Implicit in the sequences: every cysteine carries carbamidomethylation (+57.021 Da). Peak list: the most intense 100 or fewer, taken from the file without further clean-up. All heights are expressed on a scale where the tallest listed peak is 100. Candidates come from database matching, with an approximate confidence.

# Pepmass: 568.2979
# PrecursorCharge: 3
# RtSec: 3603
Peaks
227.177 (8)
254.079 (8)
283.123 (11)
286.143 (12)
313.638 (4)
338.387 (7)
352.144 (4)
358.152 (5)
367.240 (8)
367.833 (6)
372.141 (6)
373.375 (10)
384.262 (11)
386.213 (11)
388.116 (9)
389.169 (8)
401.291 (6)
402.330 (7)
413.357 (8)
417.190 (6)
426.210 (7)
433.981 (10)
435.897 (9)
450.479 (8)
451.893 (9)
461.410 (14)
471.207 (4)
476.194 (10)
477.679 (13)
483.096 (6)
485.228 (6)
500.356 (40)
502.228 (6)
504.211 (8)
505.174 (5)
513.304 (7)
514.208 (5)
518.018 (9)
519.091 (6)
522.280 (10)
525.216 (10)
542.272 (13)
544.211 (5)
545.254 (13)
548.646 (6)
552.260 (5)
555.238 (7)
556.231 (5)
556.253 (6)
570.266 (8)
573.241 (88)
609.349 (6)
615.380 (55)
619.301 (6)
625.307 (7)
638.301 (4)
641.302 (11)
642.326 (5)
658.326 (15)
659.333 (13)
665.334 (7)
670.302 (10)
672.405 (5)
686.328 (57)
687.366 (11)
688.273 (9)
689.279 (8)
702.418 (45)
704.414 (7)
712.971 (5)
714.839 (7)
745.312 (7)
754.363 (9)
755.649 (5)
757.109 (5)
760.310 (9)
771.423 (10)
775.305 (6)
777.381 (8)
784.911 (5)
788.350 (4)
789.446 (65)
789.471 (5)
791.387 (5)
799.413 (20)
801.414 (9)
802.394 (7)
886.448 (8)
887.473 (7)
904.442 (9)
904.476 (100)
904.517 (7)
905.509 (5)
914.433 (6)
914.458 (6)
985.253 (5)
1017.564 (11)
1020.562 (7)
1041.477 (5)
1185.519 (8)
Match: GSHYGALIDSSDVIIR
Confidence: firm, 99%
Molecular formula: C74H119N21O25 | Precursor mass error: +1.9 ppm | Bond coverage: 8 of 15 | Precursor neutral mass: 1701.872 Da
Annotated peaks: y3 = 401.291, y4 = 500.356, y5 = 615.380, y6 = 702.418, y7 = 789.446, y8 = 904.476, y9 = 1017.564, b6 = 573.241, b7 = 686.328, b8 = 799.413, b9 = 914.433, y3-NH3 = 384.262, y7-H2O = 771.423, y8-H2O = 886.448, b6-H2O = 555.238, b12-H2O = 1185.519, internal LI = 227.177, internal HYG = 358.152, internal SSDV = 389.169

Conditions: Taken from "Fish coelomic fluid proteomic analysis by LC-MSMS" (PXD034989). Protein cleavage by trypsin. Analysis was carried out on timsTOF Pro.